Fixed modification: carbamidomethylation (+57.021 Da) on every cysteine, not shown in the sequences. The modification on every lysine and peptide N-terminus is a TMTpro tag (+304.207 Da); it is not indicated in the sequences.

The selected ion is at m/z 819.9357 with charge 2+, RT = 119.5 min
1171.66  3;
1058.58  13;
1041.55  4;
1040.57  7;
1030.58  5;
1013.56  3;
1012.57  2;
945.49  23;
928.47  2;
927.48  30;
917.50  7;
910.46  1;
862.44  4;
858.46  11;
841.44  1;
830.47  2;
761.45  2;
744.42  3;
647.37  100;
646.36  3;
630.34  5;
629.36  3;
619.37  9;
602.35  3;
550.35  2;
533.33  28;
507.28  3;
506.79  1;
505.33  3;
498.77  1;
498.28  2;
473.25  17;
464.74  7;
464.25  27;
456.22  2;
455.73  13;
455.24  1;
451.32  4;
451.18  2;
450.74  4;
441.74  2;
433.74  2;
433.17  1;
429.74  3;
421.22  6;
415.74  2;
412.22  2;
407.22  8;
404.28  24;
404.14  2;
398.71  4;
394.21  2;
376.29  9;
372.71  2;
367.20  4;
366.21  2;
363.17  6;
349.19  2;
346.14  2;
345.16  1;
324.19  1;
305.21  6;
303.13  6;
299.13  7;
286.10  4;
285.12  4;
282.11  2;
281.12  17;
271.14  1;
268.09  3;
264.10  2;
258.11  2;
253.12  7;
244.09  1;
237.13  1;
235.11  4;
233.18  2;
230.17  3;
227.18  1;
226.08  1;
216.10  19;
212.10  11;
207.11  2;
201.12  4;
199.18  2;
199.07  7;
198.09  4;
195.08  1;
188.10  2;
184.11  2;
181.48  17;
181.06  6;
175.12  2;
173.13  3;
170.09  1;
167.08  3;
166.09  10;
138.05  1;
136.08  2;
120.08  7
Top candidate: VENPNSLISQSF, high
Modified residues: only the fixed ones
Backbone bonds with an ion: 10 of 11
Measured neutral mass: 1637.857 Da
Order not shown by the fragments: S9-Q10
Explained peaks: 120.08 imm(F); 166.09 y1; 173.13 int(SL-CO); 184.11 int(NP-CO); 188.10 int(SQ-CO); 198.09 int(SQ-H2O); 199.18 int(LI-CO); 201.12 int(SL); 212.10 int(NP); 216.10 int(SQ); 226.08 int(EN-H2O); 227.18 int(LI); 235.11 y2-H2O; 244.09 int(EN); 253.12 y2; 281.12 int(PNS-H2O); 285.12 int(SQS-H2O); 299.13 int(PNS); 303.13 int(SQS); 305.21 tag ion; 363.17 y3-H2O; 376.29 a1; 404.28 b1; 412.22 int(PNSL); 451.18 y4-NH3; 505.33 a2; 533.33 b2; 619.37 a3; 629.36 b3-H2O; 630.34 b3-NH3; 647.37 b3; 744.42 b4; 830.47 a5; 841.44 b5-NH3; 858.46 b5; 917.50 a6; 927.48 b6-H2O; 928.47 b6-NH3; 945.49 b6; 1030.58 a7; 1040.57 b7-H2O; 1041.55 b7-NH3; 1058.58 b7; 1171.66 b8

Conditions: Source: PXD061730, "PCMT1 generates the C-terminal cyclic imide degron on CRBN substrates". Species in the dataset: Homo sapiens and Mus musculus. Experimental condition: run type: fraction series; material: hippocampus; tmt channels: wild type and Crbn knockout mice (4 each); fraction: 4. Digestion of the proteins employed trypsin. MS2 spectra: HCD, acquired on Orbitrap Eclipse.